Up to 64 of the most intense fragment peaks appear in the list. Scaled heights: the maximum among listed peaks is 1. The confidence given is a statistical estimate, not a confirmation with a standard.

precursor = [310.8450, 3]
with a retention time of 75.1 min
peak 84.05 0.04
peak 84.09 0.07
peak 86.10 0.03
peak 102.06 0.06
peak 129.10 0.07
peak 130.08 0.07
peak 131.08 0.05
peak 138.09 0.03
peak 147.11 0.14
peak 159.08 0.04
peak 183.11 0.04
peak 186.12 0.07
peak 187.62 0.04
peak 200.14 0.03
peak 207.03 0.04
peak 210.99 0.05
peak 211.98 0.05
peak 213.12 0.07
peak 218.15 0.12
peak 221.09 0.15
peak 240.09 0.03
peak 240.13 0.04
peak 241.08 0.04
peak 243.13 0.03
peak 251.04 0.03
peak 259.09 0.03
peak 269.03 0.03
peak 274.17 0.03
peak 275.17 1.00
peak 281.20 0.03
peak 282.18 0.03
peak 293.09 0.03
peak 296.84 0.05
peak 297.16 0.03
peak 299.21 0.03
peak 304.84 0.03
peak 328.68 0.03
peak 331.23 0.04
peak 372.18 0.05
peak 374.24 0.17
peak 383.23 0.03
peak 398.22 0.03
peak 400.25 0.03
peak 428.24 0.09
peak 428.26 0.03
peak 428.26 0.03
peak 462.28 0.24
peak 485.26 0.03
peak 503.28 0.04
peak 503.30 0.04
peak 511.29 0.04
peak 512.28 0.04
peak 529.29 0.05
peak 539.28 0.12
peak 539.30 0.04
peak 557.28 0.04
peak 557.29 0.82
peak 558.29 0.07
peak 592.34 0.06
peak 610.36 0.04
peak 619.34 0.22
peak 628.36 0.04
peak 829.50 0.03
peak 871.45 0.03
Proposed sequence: [Carbamidomethyl]-KLEEVGAK (prob. 85%); alternatively another sequence or form (prob. 15%)
Modifications: carbamidomethylation on the N-terminus; Backbone bonds with an ion: 7 of 7; Observed mass: 929.513 Da; Stretches of unproven order: none
Fragment ions: 275.17 y3+, 557.29 b4+, 374.24 y4+, 147.11 y1+, 218.15 y2+, 539.28 b4-H2O+, 428.24 b3+, 129.10 y1-H2O+, 186.12 b1+, 130.08 y1-NH3+, 529.29 a4+, 503.28 y5+, 187.62 y4++, 241.08 int EE-H2O, 299.21 b2+, 138.09 y3++, 86.10 imm. L/I, 200.14 y2-H2O+, 304.84 precursor-H2O+++, 281.20 b2-H2O+, 400.25 a3+, 282.18 b2-NH3+, 328.68 b5++, 259.09 int EE

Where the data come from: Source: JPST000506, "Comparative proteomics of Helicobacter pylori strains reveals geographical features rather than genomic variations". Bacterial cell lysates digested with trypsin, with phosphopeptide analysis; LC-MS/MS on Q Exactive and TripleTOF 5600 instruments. Sample conditions: organism: Helicobacter pylori. Protein digestion was performed with trypsin.